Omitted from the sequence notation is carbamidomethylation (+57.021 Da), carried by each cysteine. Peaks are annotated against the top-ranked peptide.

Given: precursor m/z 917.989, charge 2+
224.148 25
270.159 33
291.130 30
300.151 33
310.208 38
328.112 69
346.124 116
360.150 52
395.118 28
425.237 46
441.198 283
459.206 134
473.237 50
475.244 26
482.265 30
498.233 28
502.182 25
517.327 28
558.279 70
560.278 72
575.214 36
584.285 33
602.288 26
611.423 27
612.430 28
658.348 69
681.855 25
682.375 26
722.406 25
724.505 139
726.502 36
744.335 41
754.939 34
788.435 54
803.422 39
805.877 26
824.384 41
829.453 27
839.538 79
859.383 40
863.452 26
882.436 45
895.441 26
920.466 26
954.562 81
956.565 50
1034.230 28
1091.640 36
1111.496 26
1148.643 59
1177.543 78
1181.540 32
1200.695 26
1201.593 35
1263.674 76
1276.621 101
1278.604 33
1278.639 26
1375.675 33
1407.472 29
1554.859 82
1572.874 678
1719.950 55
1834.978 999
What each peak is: 611.42 is y(5); 724.51 is y(6); 839.54 is y(7); 954.56 is y(8); 1091.64 is y(9); 1148.64 is y(10); 1263.67 is y(11); 1572.87 is y(14); 1719.95 is y(15); 360.15 is b(3); 473.24 is b(4); 1554.86 is y(14)-H2O; 1834.98 is precursor; 425.24 is internal PLVD; 441.20 is internal N[Deamidated]DLP; 482.27 is internal PLVDG
Peptide: DFPLVDGHN[Deamidated]DLPLLLR (prob. 0.99)
Matched intensity: 58%
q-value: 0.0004
Stretches of unproven order: P12-R16

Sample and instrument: Sampled organism(s): Mus musculus. Conditions of this sample: material: sperm from caudal epididymis; time: 8 weeks old; multiplexed genotypes: Tmem232 knockout and wild type. The digesting enzyme was trypsin. The spectra were recorded on timsTOF Pro. Fragment peaks have been charge-reduced to 1+ wherever their charge could be determined.